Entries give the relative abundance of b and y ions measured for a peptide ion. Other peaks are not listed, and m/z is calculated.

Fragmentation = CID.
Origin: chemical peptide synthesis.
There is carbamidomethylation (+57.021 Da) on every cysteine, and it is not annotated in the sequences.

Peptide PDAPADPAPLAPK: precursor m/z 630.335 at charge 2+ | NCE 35
- 213.087  128 [b2]
- 244.166  101 [y2]
- 284.124  307 [b3]
- 315.203  30 [y3]
- 347.218  4 [y7²⁺]
- 381.177  18 [b4]
- 404.732  3 [y8²⁺]
- 428.287  7 [y4]
- 440.250  1 [y9²⁺]
- 452.214  45 [b5]
- 488.777  211 [y10²⁺]
- 524.295  362 [y11²⁺]
- 525.340  111 [y5]
- 567.241  636 [b6]
- 581.809  5 [y12²⁺]
- 596.377  15 [y6]
- 664.294  2 [b7]
- 693.429  999 [y7]
- 735.331  64 [b8]
- 808.456  122 [y8]
- 832.384  3 [b9]
- 879.493  85 [y9]
- 945.468  40 [b10]
- 976.546  665 [y10]
- 1016.505  182 [b11]
- 1047.583  112 [y11]
- 1113.557  3 [b12]
- 1162.610  32 [y12]

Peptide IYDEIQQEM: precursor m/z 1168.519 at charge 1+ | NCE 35
- 392.182  16 [b3]
- 407.159  21 [y3]
- 521.224  97 [b4]
- 535.218  99 [y4]
- 634.308  129 [b5]
- 648.302  75 [y5]
- 762.367  274 [b6]
- 777.345  90 [y6]
- 890.425  488 [b7]
- 892.372  46 [y7]
- 1019.468  999 [b8]
- 1055.435  23 [y8]

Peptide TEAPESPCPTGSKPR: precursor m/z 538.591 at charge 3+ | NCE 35
- 175.119  1 [y1]
- 231.098  188 [b2]
- 244.153  1 [y4²⁺]
- 272.172  5 [y2]
- 302.135  154 [b3]
- 323.188  1 [y6²⁺]
- 371.714  9 [y7²⁺]
- 399.187  2 [b4]
- 400.267  3 [y3]
- 451.729  6 [y8²⁺]
- 487.299  4 [y4]
- 500.256  47 [y9²⁺]
- 528.230  10 [b5]
- 543.772  16 [y10²⁺]
- 608.293  26 [y11²⁺]
- 615.262  9 [b6]
- 656.819  999 [y12²⁺]
- 671.801  1 [b13²⁺]
- 692.338  952 [y13²⁺]
- 712.315  1 [b7]
- 742.421  16 [y7]
- 756.859  11 [y14²⁺]
- 872.345  3 [b8]
- 902.451  1 [y8]
- 969.398  1 [b9]
- 999.504  1 [y9]

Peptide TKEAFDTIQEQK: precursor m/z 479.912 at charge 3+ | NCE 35
- 138.089  1 [y2²⁺]
- 147.113  23 [y1]
- 180.100  1 [b3²⁺]
- 202.611  1 [y3²⁺]
- 230.150  89 [b2]
- 266.640  79 [y4²⁺]
- 275.171  101 [y2]
- 289.153  29 [b5²⁺]
- 323.182  97 [y5²⁺]
- 346.666  139 [b6²⁺]
- 359.193  12 [b3]
- 373.706  102 [y6²⁺]
- 397.190  174 [b7²⁺]
- 404.214  139 [y3]
- 453.732  401 [b8²⁺]
- 504.753  32 [y8²⁺]
- 517.761  105 [b9²⁺]
- 532.273  999 [y4]
- 540.272  5 [y9²⁺]
- 577.298  98 [b5]
- 582.283  56 [b10²⁺]
- 604.793  36 [y10²⁺]
- 645.357  135 [y5]
- 646.312  228 [b11²⁺]
- 692.325  111 [b6]
- 746.404  64 [y6]
- 793.373  151 [b7]
- 861.431  20 [y7]
- 906.457  36 [b8]
- 1008.500  1 [y8]
- 1034.515  1 [b9]
- 1163.558  1 [b10]

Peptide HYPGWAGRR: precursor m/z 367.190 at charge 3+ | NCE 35
- 166.114  2 [y2²⁺]
- 175.119  22 [y1]
- 194.624  1 [y3²⁺]
- 199.595  1 [b3²⁺]
- 228.106  8 [b4²⁺]
- 230.143  9 [y4²⁺]
- 301.130  231 [b2]
- 321.145  13 [b5²⁺]
- 323.183  8 [y5²⁺]
- 331.220  7 [y2]
- 351.693  13 [y6²⁺]
- 385.174  1 [b7²⁺]
- 388.242  16 [y3]
- 398.182  1 [b3]
- 400.220  999 [y7²⁺]
- 455.204  14 [b4]
- 459.279  12 [y4]
- 463.225  16 [b8²⁺]
- 481.751  480 [y8²⁺]
- 641.283  8 [b5]
- 645.358  2 [y5]
- 702.379  2 [y6]
- 712.320  1 [b6]
- 769.342  1 [b7]

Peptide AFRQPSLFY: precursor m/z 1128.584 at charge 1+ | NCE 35
- 329.150  15 [y2]
- 375.214  264 [b3]
- 442.234  13 [y3]
- 503.272  260 [b4]
- 529.266  14 [y4]
- 600.325  11 [b5]
- 626.318  279 [y5]
- 687.357  93 [b6]
- 754.377  57 [y6]
- 800.441  213 [b7]
- 910.478  218 [y7]
- 947.510  999 [b8]
- 1057.547  70 [y8]

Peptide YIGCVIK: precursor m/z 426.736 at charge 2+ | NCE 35
- 147.113  11 [y1]
- 260.152  12 [y4²⁺]
- 260.197  12 [y2]
- 277.155  257 [b2]
- 288.662  1 [y5²⁺]
- 334.176  4 [b3]
- 345.204  2 [y6²⁺]
- 359.265  3 [y3]
- 494.207  2 [b4]
- 519.296  7 [y4]
- 576.317  999 [y5]
- 593.275  7 [b5]
- 689.401  38 [y6]
- 706.359  25 [b6]

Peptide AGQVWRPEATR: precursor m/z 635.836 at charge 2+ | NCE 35
- 257.124  219 [b3]
- 276.167  35 [y2]
- 287.153  7 [y5²⁺]
- 347.204  598 [y3]
- 349.690  2 [b6²⁺]
- 356.193  116 [b4]
- 365.204  16 [y6²⁺]
- 398.217  33 [b7²⁺]
- 458.243  77 [y7²⁺]
- 476.246  32 [y4]
- 498.257  33 [b9²⁺]
- 507.778  117 [y8²⁺]
- 542.272  90 [b5]
- 548.780  24 [b10²⁺]
- 571.807  70 [y9²⁺]
- 573.299  999 [y5]
- 600.318  37 [y10²⁺]
- 698.373  483 [b6]
- 729.400  34 [y6]
- 795.426  33 [b7]
- 915.480  47 [y7]
- 924.469  793 [b8]
- 995.506  97 [b9]
- 1014.548  14 [y8]
- 1096.553  310 [b10]
- 1142.607  2 [y9]

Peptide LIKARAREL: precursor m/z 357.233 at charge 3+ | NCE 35
- 209.126  1 [y3²⁺]
- 213.657  1 [b4²⁺]
- 227.175  83 [b2]
- 244.645  1 [y4²⁺]
- 261.145  1 [y2]
- 327.227  2 [b6²⁺]
- 355.270  1 [b3]
- 426.307  2 [b4]
- 478.804  999 [y8²⁺]
- 488.283  9 [y4]
- 582.409  1 [b5]
- 644.384  1 [y5]
- 653.446  1 [b6]
- 715.421  1 [y6]
- 809.547  1 [b7]